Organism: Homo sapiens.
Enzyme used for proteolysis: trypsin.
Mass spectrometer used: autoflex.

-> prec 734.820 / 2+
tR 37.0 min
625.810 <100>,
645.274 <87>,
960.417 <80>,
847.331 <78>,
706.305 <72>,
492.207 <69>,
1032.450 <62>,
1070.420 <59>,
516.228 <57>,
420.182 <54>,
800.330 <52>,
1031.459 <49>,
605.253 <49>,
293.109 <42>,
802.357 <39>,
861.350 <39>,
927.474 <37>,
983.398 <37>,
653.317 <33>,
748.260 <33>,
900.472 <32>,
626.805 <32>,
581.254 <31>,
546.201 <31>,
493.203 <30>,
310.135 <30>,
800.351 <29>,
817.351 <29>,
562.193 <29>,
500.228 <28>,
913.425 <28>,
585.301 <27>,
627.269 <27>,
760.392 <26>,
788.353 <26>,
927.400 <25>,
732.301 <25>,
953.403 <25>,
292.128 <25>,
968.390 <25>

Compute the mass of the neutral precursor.
Computed: 1467.625 Da. Method: (m/z − 1.00728) × 2.

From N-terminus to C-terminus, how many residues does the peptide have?
Residue count: 13.

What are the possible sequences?
VDATEESDLAQQY
Match probability: 0.99

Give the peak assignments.
y2-H2O (292.128), y2-NH3 (293.109), y2 (310.135), y4-NH3 (492.207), b5 (516.228), b6-H2O (627.269), b6 (645.274), b7 (732.301), b8 (847.331), y8 (953.403), b9 (960.417), b10 (1031.459)

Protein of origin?
Protein disulfide-isomerase (P4HB, P07237), residues 82 to 94.